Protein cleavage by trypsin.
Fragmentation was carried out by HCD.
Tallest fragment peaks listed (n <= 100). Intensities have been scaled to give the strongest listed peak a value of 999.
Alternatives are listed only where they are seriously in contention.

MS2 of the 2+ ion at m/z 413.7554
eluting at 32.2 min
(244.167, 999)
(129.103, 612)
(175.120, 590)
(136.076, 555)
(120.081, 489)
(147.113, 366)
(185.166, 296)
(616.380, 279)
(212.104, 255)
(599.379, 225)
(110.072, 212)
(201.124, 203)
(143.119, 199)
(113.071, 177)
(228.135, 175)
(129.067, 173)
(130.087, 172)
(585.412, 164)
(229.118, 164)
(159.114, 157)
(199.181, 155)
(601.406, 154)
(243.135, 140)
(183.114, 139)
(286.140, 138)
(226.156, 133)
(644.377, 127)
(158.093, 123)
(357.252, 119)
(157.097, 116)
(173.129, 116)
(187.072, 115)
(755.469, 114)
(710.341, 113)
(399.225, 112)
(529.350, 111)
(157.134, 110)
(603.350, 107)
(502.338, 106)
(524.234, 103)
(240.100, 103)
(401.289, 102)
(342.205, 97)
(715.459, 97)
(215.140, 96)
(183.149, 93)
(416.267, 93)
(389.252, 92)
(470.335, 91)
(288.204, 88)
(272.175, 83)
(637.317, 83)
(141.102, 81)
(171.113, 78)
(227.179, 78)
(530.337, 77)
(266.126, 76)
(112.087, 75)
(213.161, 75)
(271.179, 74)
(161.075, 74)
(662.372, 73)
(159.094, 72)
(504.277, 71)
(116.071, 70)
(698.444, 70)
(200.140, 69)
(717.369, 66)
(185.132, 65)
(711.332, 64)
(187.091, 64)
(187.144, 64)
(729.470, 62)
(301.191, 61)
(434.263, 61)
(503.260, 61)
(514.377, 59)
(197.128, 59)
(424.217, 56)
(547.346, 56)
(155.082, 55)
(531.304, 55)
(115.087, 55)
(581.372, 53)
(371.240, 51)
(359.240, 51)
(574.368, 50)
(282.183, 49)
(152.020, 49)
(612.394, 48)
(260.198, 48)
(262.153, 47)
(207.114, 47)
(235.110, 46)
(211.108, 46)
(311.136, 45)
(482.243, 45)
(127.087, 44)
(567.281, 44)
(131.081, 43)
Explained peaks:
- b2, 129.07
- y1-H2O, 129.10
- y1-NH3, 130.09
- y1, 147.11
- a3, 200.14
- y2-H2O, 226.16
- b3, 228.14
- y2, 244.17
- GVE internal, 286.14
- VEL internal, 342.21
- y3, 357.25
- GVEL internal, 399.23
- y4, 470.34
- y5-H2O, 581.37
- y5, 599.38
- y6, 698.44
- y7, 755.47
Interpretation: AGVELLPK, 99%
Calculated mass: 825.4960 Da; Precursor error: +0.3 ppm; Bonds covered: 7 of 7; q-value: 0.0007; Taxon: Triticum aestivum